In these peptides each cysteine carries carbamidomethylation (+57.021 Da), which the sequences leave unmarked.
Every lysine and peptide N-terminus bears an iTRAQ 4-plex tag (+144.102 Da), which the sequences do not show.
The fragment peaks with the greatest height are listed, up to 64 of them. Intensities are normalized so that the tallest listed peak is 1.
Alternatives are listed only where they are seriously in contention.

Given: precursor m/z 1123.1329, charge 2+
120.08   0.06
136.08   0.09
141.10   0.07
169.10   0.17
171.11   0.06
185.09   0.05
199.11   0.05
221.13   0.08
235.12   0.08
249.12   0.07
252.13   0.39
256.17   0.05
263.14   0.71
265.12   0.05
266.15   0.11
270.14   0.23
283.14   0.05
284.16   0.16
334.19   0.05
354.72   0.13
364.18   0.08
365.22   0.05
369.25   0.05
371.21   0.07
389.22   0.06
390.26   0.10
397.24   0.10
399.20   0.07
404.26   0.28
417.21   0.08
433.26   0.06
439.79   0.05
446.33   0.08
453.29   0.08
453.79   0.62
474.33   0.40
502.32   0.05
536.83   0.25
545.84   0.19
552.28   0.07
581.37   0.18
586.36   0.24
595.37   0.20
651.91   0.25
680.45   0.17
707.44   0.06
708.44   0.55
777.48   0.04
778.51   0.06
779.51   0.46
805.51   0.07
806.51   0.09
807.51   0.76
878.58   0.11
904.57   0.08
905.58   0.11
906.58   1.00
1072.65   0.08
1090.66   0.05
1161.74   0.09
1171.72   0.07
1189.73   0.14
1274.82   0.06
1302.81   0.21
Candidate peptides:
#1 GKPHVVPSVLPATFYTPF, 0.99
PTMs: only the fixed ones
Theoretical neutral mass: 2244.2550 Da
Mass error: -1.7 ppm
Share of listed intensity explained: 73%
Precursor neutral mass: 2244.251 Da
Peptide ends: one end was not made by the enzyme
Order not fixed by the main ion series: G1-K2, P3-H4, P7-S8, P11-Y15, P17-F18
Peak identities:
  906.58 b6
  807.51 b5
  263.14 y2
  708.44 b4
  779.51 a5
  474.33 b2
  252.13 internal PAT-H2O
  651.91 b10++
  586.36 b9-H2O++
  270.14 internal PAT
  1302.81 b10
  595.37 b9++
  680.45 a4
  169.10 internal PA
  284.16 internal VPS
  1189.73 b9
  878.58 a6
  266.15 internal VPS-H2O
  397.24 internal PSVL
  1161.74 a9
  136.08 Y immonium
  446.33 a2
  417.21 internal PATF
  221.13 internal TF-CO
  364.18 y3
  1072.65 b8-H2O
  235.12 internal PH
  249.12 internal TF
  141.10 internal PA-CO
  1171.72 b9-H2O
  120.08 F immonium
  433.26 internal PHVV
  171.11 internal TP-CO
  1274.82 a10
  185.09 internal PS
  265.12 internal YT
  334.19 internal PHV
  199.11 internal TP
  1090.66 b8
  777.48 b13-H2O++

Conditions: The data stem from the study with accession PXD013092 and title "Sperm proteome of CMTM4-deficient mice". Sample from Mus musculus. The sample: material: sperm; itraq mix: Cmtm4 knockout and wild type. The protease here was trypsin. Instrument | Q Exactive.